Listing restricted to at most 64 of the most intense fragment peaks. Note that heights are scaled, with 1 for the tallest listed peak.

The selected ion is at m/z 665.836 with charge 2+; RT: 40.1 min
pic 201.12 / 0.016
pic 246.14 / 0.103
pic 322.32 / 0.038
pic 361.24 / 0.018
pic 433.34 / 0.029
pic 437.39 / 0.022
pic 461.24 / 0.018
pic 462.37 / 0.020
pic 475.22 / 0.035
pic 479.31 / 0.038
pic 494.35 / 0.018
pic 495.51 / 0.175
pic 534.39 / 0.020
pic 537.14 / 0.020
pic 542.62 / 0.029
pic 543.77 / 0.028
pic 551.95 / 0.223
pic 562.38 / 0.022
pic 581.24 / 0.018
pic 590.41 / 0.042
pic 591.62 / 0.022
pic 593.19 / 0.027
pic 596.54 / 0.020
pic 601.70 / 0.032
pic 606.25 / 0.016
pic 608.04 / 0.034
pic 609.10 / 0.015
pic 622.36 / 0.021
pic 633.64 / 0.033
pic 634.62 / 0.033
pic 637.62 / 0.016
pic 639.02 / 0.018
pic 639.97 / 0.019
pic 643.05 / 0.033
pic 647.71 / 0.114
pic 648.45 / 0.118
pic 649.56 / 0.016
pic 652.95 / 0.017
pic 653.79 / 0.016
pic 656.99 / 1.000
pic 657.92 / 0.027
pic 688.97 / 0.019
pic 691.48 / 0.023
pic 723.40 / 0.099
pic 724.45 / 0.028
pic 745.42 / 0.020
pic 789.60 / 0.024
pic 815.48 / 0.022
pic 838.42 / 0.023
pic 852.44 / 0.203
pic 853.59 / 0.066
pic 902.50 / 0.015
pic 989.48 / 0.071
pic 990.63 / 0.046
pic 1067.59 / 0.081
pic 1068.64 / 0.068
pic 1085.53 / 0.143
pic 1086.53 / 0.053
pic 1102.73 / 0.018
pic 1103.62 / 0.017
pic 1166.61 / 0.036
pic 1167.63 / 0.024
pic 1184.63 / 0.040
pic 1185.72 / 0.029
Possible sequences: {"EVLHETFNDVK": 0.99}
PTMs: none; Molecular formula: C59H91N15O20; Calculated mass: 1329.6565 Da; Cleavages seen: 8 of 10; Measured neutral mass: 1329.657 Da; Order not shown by the fragments: E1-V2, V10-K11
Peak labels:
pic 201.12 / 0.016 a2
pic 246.14 / 0.103 y2
pic 322.32 / 0.038 unassigned
pic 361.24 / 0.018 y3
pic 433.34 / 0.029 unassigned
pic 437.39 / 0.022 unassigned
pic 461.24 / 0.018 b4-H2O
pic 462.37 / 0.020 unassigned
pic 475.22 / 0.035 y4
pic 479.31 / 0.038 b4
pic 494.35 / 0.018 unassigned
pic 495.51 / 0.175 y8 2+
pic 534.39 / 0.020 unassigned
pic 537.14 / 0.020 unassigned
pic 542.62 / 0.029 unassigned
pic 543.77 / 0.028 unassigned
pic 551.95 / 0.223 y9 2+
pic 562.38 / 0.022 unassigned
pic 581.24 / 0.018 unassigned
pic 590.41 / 0.042 b5-H2O
pic 591.62 / 0.022 unassigned
pic 593.19 / 0.027 unassigned
pic 596.54 / 0.020 unassigned
pic 601.70 / 0.032 unassigned
pic 606.25 / 0.016 unassigned
pic 608.04 / 0.034 unassigned
pic 609.10 / 0.015 unassigned
pic 622.36 / 0.021 y5
pic 633.64 / 0.033 unassigned
pic 634.62 / 0.033 unassigned
pic 637.62 / 0.016 unassigned
pic 639.02 / 0.018 unassigned
pic 639.97 / 0.019 unassigned
pic 643.05 / 0.033 unassigned
pic 647.71 / 0.114 unassigned
pic 648.45 / 0.118 unassigned
pic 649.56 / 0.016 unassigned
pic 652.95 / 0.017 unassigned
pic 653.79 / 0.016 unassigned
pic 656.99 / 1.000 precursor-H2O 2+
pic 657.92 / 0.027 unassigned
pic 688.97 / 0.019 unassigned
pic 691.48 / 0.023 b6-H2O
pic 723.40 / 0.099 y6
pic 724.45 / 0.028 y6 iso1
pic 745.42 / 0.020 unassigned
pic 789.60 / 0.024 unassigned
pic 815.48 / 0.022 unassigned
pic 838.42 / 0.023 b7-H2O
pic 852.44 / 0.203 y7
pic 853.59 / 0.066 y7 iso1
pic 902.50 / 0.015 unassigned
pic 989.48 / 0.071 y8
pic 990.63 / 0.046 y8 iso1
pic 1067.59 / 0.081 b9-H2O
pic 1068.64 / 0.068 unassigned
pic 1085.53 / 0.143 b9
pic 1086.53 / 0.053 b9 iso1
pic 1102.73 / 0.018 unassigned
pic 1103.62 / 0.017 unassigned
pic 1166.61 / 0.036 b10-H2O
pic 1167.63 / 0.024 unassigned
pic 1184.63 / 0.040 unassigned
pic 1185.72 / 0.029 unassigned

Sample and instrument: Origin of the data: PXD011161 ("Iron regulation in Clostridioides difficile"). The sample was sourced from Clostridioides difficile 050-P50-2011. Recorded for this sample: material: cells (cytoplasmic proteome); genotype: wild type; treatment: high iron; dose: 15 µM iron; time: exponential growth phase; medium: Clostridium difficile minimal medium (CDMM). Digestion of the proteins employed trypsin. Fragmentation by CID; spectra measured on LTQ Orbitrap Elite. Fragments were measured at unit resolution, so match them within 0.5 m/z.